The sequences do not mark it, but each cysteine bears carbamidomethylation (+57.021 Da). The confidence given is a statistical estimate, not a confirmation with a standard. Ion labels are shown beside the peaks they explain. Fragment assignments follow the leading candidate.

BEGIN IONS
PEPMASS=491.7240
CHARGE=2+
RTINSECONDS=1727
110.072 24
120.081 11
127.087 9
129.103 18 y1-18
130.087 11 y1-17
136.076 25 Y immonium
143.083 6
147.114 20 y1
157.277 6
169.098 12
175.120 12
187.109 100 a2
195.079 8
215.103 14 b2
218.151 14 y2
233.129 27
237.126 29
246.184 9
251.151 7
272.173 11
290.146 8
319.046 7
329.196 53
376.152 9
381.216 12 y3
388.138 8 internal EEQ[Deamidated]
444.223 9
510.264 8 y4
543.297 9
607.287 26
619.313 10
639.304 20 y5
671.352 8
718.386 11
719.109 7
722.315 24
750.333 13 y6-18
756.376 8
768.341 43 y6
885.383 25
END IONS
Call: DVEEQ[Deamidated]YAK
Match probability: 0.99
Alternatives: none
PTMs: deamidation on Q5
Mass error: +4.4 ppm
Bond coverage: 6 of 7
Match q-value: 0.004
Observed mass: 981.433 Da
Residues the ladder does not order: D1-V2

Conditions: Protease for the digest: trypsin. The instrument was Orbitrap Fusion Lumos, and the fragmentation method was HCD.